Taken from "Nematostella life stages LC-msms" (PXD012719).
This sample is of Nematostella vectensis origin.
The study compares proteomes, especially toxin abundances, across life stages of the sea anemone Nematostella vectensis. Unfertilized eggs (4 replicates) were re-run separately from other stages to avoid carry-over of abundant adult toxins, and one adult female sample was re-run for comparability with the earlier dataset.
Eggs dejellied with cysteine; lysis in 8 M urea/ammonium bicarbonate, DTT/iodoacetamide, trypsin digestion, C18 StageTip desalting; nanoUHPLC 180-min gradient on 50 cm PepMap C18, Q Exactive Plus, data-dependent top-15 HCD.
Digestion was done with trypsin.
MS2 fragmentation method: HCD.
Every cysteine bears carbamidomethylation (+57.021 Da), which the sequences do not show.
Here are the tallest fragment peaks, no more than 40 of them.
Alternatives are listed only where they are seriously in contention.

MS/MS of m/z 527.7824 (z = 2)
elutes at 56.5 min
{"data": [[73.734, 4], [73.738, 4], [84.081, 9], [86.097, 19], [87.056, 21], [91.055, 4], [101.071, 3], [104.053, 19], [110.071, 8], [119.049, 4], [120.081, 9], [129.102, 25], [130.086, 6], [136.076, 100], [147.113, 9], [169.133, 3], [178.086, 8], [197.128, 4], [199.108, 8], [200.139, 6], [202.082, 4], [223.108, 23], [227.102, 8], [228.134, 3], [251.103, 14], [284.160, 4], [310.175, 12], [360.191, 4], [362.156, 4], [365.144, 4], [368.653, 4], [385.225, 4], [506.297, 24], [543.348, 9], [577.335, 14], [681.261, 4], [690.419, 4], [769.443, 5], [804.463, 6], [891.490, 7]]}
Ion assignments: imm(K-NH3) at 84.081 | imm(L/I) at 86.097 | imm(N) at 87.056 | y1-H2O at 129.102 | y1-NH3 at 130.086 | imm(Y) at 136.076 | y1 at 147.113 | internal-PV-CO at 169.133 | internal-PV at 197.128 | internal-NL-CO at 200.139 | internal-SN at 202.082 | a2 at 223.108 | internal-NL at 228.134 | b2 at 251.103 | y2 at 310.175 | internal-PVY at 360.191 | b3 at 365.144 | y4 at 506.297 | y5 at 577.335 | y6 at 690.419 | y7 at 804.463 | y8 at 891.490
Call: YSNLAPVYK (0.99)
Mods: none; Elemental formula: C50H75N11O14; Theoretical neutral mass: 1053.5495 Da; Share of listed intensity explained: 74%; Cleavages seen: 7 of 8; Protein match: Failed axon connections homolog (NEMVEDRAFT_v1g98829, A7RZI7); Neutral mass: 1053.550 Da; Peptide ends: one end was not made by the enzyme